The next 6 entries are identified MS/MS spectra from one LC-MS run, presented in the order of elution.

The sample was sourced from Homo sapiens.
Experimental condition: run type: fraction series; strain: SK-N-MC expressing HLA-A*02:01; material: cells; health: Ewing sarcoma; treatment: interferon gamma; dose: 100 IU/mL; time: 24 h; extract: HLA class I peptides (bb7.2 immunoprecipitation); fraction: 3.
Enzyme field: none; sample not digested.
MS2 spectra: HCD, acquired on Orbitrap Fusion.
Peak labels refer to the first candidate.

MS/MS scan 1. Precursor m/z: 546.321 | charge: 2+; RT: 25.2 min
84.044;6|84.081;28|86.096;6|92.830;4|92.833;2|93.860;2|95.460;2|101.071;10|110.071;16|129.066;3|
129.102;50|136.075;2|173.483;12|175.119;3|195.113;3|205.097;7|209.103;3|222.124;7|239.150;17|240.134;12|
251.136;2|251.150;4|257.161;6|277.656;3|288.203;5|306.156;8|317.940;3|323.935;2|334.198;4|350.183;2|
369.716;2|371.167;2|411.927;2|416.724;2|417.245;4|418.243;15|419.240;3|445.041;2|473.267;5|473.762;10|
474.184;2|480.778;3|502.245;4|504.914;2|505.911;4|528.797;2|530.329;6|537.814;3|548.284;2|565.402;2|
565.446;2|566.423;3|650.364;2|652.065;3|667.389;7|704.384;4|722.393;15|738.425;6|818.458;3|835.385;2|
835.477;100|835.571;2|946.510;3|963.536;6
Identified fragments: Imm-E-18 84.044, Imm-K-17 84.081, Imm-L/I 86.096, Imm-Q 101.071, Imm-H 110.071, internal AH 209.103, b2-18 239.150, b2-17 240.134, internal HL 251.150, b2 257.161, y2 288.203, internal PAH 306.156, y5^2 334.198, y6^2 369.716, y3 417.245, y7^2 418.243, internal PAHL 419.240, y8-18^2 473.267, y8-17^2 473.762, y4 530.329, internal PAHLE 548.284, y5-17 650.364, y5 667.389, internal PAHLER 704.384, y6 738.425, y7-17 818.458, y7 835.477, y8-17 946.510, y8 963.536
ID: KQPAHLERL
Assignment confidence: 99%
Close rivals: nothing close

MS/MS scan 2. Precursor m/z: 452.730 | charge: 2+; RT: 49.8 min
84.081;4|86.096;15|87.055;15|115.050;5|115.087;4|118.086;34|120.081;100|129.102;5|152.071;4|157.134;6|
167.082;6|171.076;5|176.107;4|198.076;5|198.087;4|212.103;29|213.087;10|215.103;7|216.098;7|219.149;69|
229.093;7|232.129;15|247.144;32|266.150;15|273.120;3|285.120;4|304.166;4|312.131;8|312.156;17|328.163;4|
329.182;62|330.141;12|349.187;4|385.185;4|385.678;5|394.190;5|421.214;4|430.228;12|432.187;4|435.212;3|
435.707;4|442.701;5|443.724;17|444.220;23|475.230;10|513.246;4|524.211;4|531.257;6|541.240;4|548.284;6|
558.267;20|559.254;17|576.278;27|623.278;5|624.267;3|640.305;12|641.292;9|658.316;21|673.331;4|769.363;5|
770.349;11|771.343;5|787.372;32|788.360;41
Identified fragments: Imm-N 87.055, internal GG 115.050, y1 118.086, Imm-F 120.081, internal NT-18 198.087, internal PN 212.103, y2-17 215.103, internal NT 216.098, a2 219.149, internal GGN 229.093, y2 232.129, b2 247.144, internal GNT 273.120, b3 304.166, y3-17 312.156, internal VGGN 328.163, y3 329.182, internal GGNT 330.141, y4 430.228, precursor-18^2 443.724, precursor-17^2 444.220, b5 475.230, a6 548.284, b6-18 558.267, b6-17 559.254, b6 576.278, y7-18 640.305, y7-17 641.292, y7 658.316, b7 673.331, b8-18 769.363, b8-17 770.349, b8 787.372
ID: FVGGNTPNV
Assignment confidence: 99%
Close rivals: nothing close

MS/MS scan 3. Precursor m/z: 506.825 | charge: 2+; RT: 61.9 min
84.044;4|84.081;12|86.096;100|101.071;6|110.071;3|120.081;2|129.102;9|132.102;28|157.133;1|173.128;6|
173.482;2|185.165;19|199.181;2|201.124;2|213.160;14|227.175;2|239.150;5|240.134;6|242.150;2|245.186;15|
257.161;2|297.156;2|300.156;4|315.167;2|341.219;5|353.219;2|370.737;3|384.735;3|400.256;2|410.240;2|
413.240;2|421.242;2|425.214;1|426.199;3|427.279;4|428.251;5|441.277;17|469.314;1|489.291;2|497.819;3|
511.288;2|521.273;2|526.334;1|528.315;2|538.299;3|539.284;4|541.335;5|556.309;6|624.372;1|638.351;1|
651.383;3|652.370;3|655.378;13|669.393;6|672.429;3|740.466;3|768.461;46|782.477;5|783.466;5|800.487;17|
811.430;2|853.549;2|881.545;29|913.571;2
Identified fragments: Imm-E-18 84.044, Imm-K-17 84.081, Imm-L/I 86.096, Imm-Q 101.071, y1 132.102, a2 185.165, b2 213.160, y2-18 227.175, internal LQ 242.150, y2 245.186, internal QK 257.161, internal KGE-18 297.156, internal GEI 300.156, internal KGE 315.167, b3 341.219, b7^2 384.735, internal GEIL 413.240, internal KGEI 428.251, b8^2 441.277, b4 469.314, precursor-18^2 497.819, b5 526.334, b6-17 638.351, b6 655.378, y6 672.429, a7 740.466, b7 768.461, y7-18 782.477, y7-17 783.466, y7 800.487, a8 853.549, b8 881.545, y8 913.571
ID: VLQKGEILL
Assignment confidence: 99%
Close rivals: nothing close

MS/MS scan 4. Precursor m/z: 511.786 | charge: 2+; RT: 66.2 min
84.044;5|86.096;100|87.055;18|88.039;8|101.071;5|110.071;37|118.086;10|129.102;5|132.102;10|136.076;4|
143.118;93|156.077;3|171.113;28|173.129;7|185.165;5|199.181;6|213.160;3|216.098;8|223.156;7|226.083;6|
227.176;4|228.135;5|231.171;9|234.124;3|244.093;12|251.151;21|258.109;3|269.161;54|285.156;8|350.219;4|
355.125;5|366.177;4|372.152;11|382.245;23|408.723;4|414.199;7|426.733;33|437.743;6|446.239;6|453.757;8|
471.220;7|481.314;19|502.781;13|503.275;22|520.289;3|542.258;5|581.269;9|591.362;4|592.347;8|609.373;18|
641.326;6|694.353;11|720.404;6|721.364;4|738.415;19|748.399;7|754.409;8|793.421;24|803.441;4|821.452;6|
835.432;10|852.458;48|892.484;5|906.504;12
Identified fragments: Imm-E-18 84.044, Imm-L/I 86.096, Imm-N 87.055, Imm-Q 101.071, Imm-H 110.071, y1 132.102, a2 143.118, b2 171.113, internal VL-28 185.165, internal VL 213.160, internal NE-18 226.083, internal LN 228.135, internal NE 244.093, y2-18 251.151, internal EQ 258.109, y2 269.161, b3 285.156, internal VLH 350.219, internal NEQ 372.152, y3 382.245, b4 414.199, y7^2 426.733, b8^2 446.239, internal NEQV 471.220, y4 481.314, precursor-18^2 502.781, precursor-17^2 503.275, b5 542.258, y5-17 592.347, y5 609.373, b6 641.326, y6-18 720.404, y6 738.415, b7 754.409, y7-17 835.432, y7 852.458
ID: GLNEQVLHL
Assignment confidence: 99%
Close rivals: nothing close
Likely co-fragmented peptide: SQIHDIVLV/2 at m/z 512.30, with y1 118.086, b2 216.098, y2 231.171, b5 581.269, b6 694.353, b7 793.421, b8 906.504

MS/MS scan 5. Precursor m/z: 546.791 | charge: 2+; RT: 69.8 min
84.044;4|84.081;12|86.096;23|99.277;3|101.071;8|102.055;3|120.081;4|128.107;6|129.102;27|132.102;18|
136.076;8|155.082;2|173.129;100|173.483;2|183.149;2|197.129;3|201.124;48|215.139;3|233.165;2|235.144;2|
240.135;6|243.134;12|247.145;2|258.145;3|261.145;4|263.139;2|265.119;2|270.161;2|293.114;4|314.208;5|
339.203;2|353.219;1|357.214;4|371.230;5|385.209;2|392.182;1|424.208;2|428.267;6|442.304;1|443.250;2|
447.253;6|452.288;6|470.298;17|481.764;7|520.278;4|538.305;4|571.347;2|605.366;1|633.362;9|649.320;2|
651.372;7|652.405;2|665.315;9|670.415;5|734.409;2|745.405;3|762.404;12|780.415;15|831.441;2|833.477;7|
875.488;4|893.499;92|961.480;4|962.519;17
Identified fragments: Imm-E-18 84.044, Imm-K-17 84.081, Imm-L/I 86.096, Imm-E 102.055, y1 132.102, Imm-Y 136.076, y2-18 243.134, y2 261.145, b3 428.267, y6 665.315, b6 745.405, b8 961.480
ID: KIWPGYSEL
Assignment confidence: 90%
Close rivals: nothing close
Likely co-fragmented peptide: TVLEKVYEL/2 at m/z 547.31, with b2 201.124, b3 314.208, y3 424.208, b4 443.250, b5 571.347, y5 651.372, b6 670.415, y6 780.415, b7 833.477, y7 893.499, b8 962.519

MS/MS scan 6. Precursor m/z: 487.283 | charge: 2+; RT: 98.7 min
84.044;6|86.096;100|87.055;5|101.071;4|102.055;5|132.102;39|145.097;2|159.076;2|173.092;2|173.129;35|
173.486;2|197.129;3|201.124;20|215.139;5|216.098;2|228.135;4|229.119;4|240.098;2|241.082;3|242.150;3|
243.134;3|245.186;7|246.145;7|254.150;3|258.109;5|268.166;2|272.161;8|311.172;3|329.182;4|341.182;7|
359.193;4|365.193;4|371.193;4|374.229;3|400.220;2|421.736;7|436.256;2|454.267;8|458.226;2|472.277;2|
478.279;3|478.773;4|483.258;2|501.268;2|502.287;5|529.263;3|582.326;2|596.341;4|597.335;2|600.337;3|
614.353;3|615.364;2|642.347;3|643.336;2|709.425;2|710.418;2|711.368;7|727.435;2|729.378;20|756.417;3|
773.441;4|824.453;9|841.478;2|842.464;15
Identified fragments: Imm-E-18 84.044, Imm-L/I 86.096, Imm-Q 101.071, Imm-E 102.055, y1 132.102, internal AS 159.076, a2 173.129, b2 201.124, internal EL-28 215.139, internal QE-18 240.098, internal IQ 242.150, internal EL 243.134, y2 245.186, b3-18 254.150, internal QE 258.109, b3 272.161, internal SIQ-18 311.172, internal SIQ 329.182, b4-18 341.182, b4 359.193, internal IQE 371.193, y3 374.229, internal ASIQ 400.220, b5-18 454.267, internal SIQE 458.226, b5 472.277, precursor-18^2 478.279, precursor-17^2 478.773, y4 502.287, b6-18 582.326, b6 600.337, b7-18 711.368, b7 729.378, y7-17 756.417, y7 773.441, b8-18 824.453, b8 842.464
ID: SLASIQELL
Assignment confidence: 99%
Close rivals: nothing close